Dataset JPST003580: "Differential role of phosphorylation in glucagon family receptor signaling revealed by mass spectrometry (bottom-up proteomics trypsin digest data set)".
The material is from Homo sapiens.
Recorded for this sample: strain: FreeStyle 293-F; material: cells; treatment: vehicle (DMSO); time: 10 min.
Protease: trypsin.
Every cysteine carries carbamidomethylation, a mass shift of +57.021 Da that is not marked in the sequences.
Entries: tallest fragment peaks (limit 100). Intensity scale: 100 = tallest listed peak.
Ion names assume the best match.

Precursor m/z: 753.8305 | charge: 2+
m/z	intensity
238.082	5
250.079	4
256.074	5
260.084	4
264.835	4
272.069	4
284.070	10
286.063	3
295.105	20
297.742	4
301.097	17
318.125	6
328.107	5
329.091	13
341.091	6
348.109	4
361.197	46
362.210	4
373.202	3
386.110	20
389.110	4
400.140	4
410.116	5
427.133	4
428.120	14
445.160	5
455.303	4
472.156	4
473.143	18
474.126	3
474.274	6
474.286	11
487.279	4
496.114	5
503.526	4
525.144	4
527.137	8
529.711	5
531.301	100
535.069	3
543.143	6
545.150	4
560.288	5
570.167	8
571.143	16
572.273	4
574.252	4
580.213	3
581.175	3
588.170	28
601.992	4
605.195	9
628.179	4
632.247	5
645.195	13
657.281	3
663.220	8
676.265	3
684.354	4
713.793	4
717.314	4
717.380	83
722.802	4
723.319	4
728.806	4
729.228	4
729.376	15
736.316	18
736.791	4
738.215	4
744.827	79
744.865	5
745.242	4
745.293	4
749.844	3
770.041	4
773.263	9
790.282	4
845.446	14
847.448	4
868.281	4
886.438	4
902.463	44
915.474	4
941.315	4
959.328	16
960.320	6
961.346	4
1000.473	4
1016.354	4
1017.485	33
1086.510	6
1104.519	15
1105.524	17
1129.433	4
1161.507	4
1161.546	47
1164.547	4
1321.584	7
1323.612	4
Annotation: none
Best hit: unidentified
Neutral mass: 1505.646 Da